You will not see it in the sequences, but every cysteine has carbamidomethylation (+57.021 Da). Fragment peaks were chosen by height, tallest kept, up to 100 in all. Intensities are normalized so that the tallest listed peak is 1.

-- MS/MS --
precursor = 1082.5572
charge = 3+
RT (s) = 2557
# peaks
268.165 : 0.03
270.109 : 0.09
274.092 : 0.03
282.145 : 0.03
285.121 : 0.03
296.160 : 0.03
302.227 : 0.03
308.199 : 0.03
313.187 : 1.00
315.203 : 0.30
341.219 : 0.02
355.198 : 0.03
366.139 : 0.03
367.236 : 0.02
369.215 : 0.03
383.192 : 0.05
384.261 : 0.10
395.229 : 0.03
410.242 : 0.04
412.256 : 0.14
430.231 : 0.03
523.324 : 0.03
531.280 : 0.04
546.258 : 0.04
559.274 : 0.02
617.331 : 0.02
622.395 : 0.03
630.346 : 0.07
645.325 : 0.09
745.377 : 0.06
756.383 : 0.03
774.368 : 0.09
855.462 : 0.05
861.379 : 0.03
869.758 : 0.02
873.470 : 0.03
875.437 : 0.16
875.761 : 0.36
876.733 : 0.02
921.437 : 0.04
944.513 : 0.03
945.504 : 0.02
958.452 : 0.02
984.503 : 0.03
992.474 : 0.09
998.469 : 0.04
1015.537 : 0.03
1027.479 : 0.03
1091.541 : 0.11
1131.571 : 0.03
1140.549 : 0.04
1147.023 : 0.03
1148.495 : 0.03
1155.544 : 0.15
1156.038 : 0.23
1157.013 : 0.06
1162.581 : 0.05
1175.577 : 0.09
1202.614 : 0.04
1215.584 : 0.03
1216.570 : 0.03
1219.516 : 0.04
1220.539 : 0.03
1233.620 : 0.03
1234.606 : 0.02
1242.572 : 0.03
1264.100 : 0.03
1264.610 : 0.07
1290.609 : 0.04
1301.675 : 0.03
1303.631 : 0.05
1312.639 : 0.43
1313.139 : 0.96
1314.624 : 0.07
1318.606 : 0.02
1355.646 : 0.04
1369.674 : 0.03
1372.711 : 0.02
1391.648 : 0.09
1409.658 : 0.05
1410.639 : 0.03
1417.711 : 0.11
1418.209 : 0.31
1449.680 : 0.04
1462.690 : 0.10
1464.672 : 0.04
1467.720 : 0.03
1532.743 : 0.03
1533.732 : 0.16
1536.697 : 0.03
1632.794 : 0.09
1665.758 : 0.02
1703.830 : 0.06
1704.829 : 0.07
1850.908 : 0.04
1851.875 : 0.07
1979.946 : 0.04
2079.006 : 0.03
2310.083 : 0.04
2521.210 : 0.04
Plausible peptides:
- AQLVPLPPSTYVEFAVAATDCAAKDVTDPAK	99%
Elemental formula: C145H229N35O47S | Theoretical neutral mass: 3244.6326 Da | Explained intensity: 63% | Bonds covered: 23 of 30 | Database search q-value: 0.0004 | Residues the ladder does not order: A1-L3, P5-L6, S9-Y11, P29-K31
Labelled peaks: 313.19 = b3, 1313.14 = y25^2 M+1, 1312.64 = y25^2, 1418.21 = y27^2 M+1, 315.20 = y3, 1533.73 = y15, 412.26 = b4, 1417.71 = y27^2, 1462.69 = y14, 384.26 = a4, 1175.58 = y11, 645.33 = internal PPSTYV, 1391.65 = y13, 1632.79 = y16, 630.35 = y6, 1704.83 = y17 M+1, 1264.61 = y24^2 M+1, 745.38 = y7, 1703.83 = y17, 1303.63 = y25-H2O^2, 383.19 = internal PPST, 855.46 = y8-H2O, 1979.95 = y19, 1290.61 = y12, 1850.91 = y18, 546.26 = internal PPSTY, 531.28 = y5, 944.51 = y9, 873.47 = y8, 282.15 = internal PPS, 296.16 = b3-NH3, 395.23 = b4-NH3, 308.20 = internal PLP, 1015.54 = y10, 430.23 = y4, 2079.01 = y20, 1264.10 = y24^2, 622.40 = b6, 1215.58 = y23^2, 341.22 = internal QLV

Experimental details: Sample source (organism): Ursus arctos arctos. Recorded for this sample: material: blood plasma (EDTA); extract: 50K MWCO filter permeate. Protein cleavage by trypsin. Measured on Q Exactive HF (HCD).